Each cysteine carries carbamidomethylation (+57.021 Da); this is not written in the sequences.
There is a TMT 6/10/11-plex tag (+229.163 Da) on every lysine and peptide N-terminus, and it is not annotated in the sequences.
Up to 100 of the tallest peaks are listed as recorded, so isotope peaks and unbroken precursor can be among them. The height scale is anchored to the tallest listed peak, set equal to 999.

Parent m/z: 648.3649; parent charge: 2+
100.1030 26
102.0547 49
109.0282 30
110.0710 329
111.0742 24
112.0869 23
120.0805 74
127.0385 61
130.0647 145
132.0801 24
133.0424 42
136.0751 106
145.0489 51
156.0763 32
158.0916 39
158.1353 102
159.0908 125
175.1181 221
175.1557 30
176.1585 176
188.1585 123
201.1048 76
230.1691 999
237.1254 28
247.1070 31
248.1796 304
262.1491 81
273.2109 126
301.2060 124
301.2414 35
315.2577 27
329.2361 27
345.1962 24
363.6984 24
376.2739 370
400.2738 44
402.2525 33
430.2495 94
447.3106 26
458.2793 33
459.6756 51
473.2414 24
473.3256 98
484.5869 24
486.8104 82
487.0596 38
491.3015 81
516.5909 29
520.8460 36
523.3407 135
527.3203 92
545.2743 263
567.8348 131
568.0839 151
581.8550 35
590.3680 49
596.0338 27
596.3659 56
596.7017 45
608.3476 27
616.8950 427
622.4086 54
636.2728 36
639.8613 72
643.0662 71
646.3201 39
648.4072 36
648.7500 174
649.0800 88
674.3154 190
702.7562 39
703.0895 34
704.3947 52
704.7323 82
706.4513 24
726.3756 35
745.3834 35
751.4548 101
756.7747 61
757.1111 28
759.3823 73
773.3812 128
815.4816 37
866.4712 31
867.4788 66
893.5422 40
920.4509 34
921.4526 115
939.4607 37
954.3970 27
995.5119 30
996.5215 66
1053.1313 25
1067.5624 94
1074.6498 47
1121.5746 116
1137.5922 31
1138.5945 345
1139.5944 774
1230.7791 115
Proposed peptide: AEDEVFK (0.99)
Chemical formula: C53[13C]8H96N10[15N]2O18; Calculated monoisotopic mass: 1294.7175 Da; Precursor mass error: -1.7 ppm; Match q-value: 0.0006; Protein match: Transmembrane protein 143 (NEMVEDRAFT_v1g125584, A7SP24); Position in protein: 292-298; Species: Nematostella vectensis; Observed mass: 1294.715 Da
Peaks accounted for:
imm(E) 102.0547
imm(F) 120.0805
intact tag 230.1691
a1 273.2109
b1 301.2060
y1 376.2739
a2 402.2525
b2 430.2495
y2 523.3407
b3 545.2743
y3 622.4086
a4 646.3201
b4 674.3154
a5 745.3834
y4 751.4548
b5 773.3812
y5 866.4712
b6 920.4509
y6 995.5119

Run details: The sample was prepared from Nematostella vectensis. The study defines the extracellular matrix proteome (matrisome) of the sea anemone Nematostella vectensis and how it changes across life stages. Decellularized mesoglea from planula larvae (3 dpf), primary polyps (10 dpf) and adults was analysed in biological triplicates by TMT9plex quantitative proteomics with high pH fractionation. Mesoglea decellularized with N-lauryl-sarcosinate and water washes; proteins solubilized in 1 M DTT at 90 °C, TCA precipitated, SP3 trypsin digestion, TMT10plex labelling pooled as TMT9plex, offline high pH RP fractionation, LC-MS/MS on Q Exactive. Conditions of this sample: material: decellularized mesoglea (extracellular matrix). Proteins were digested with trypsin. These spectra were measured on Q Exactive.